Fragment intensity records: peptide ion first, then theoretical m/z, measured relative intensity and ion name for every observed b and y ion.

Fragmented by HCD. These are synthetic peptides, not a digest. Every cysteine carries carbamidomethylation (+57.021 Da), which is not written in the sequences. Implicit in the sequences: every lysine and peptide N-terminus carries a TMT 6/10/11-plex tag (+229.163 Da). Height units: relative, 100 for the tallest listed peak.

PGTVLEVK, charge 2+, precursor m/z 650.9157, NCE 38
376.276	100	y1
384.244	21	b2
475.344	80	y2
485.292	65	b3
584.361	63	b4
604.387	54	y3
697.445	45	b5
717.471	71	y4
816.539	21	y5
826.487	78	b6
917.587	14	y6
925.556	28	b7
974.608	16	y7

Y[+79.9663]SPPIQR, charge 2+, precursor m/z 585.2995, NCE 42
175.119	100	y1
303.178	21	y2
305.687	1	y5^2+
416.262	4	y3
473.200	32	b1
513.314	16	y4
560.232	86	b2
610.367	39	y5
657.285	17	b3
697.399	17	y6
754.337	4	b4
867.422	16	b5
995.480	9	b6

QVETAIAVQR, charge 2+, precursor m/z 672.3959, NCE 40
175.119	100	y1
303.178	12	y2
358.229	50	b1
402.246	4	y3
457.297	17	b2
473.283	22	y4
586.340	21	b3
687.387	27	b4
758.425	74	b5
871.509	24	b6
887.495	12	y8
942.546	23	b7
986.563	18	y9
1041.614	4	b8

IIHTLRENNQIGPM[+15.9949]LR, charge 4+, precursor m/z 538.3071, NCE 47
175.119	41	y1
266.649	9	y4^2+
288.203	19	y2
295.160	2	y5^2+
297.202	19	b3^2+
343.254	100	b1
347.726	16	b4^2+
364.896	2	b7^3+
402.910	3	b8^3+
404.268	3	b5^2+
440.924	11	b9^3+
456.338	92	b2
482.319	19	b6^2+
532.291	8	y4
546.840	5	b7^2+
589.313	27	y5
593.397	11	b3
603.861	19	b8^2+
660.883	28	b9^2+
694.445	5	b4
702.397	5	y6
724.912	3	b10^2+
807.529	2	b5

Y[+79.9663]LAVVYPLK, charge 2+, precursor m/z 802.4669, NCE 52
376.276	42	y1
473.200	100	b1
489.360	11	y2
586.284	73	b2
586.413	22	y3
657.321	91	b3
749.476	4	y4
756.389	28	b4
855.458	4	b5

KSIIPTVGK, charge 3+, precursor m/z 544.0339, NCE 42
294.218	9	b1^2+
337.734	73	b2^2+
365.737	5	y5^2+
376.276	13	y1
394.276	100	b3^2+
433.297	46	y2
450.818	30	b4^2+
499.344	2	b5^2+
532.366	24	y3
549.868	5	b6^2+
587.428	5	b1
633.413	17	y4
674.460	10	b2
730.466	42	y5
787.544	10	b3
843.550	3	y6
900.628	5	b4

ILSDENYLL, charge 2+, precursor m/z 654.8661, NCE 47
132.102	3	y1
245.186	7	y2
343.254	82	b1
456.338	44	b2
543.370	19	b3
658.397	100	b4
787.440	50	b5
901.483	30	b6

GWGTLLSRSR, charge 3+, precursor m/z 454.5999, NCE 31
175.119	39	y1
253.146	4	y4^2+
262.151	15	y2
287.192	5	b1
309.688	13	y5^2+
366.230	12	y6^2+
418.252	4	y3
445.264	21	y8^2+
473.271	9	b2
505.284	19	y4
530.292	46	b3
538.304	15	y9^2+
550.824	19	b8^2+
594.340	24	b9^2+
618.368	23	y5
631.340	100	b4
731.452	7	y6
744.424	58	b5
857.508	4	b6

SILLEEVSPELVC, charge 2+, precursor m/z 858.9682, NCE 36
179.048	64	y1
278.117	28	y2
317.202	6	b1
391.201	3	y3
430.286	18	b2
543.370	43	b3
617.296	9	y5
656.454	46	b4
785.497	54	b5
914.540	100	b6
1013.608	58	b7
1100.640	58	b8
1326.735	9	b10
1439.819	1	b11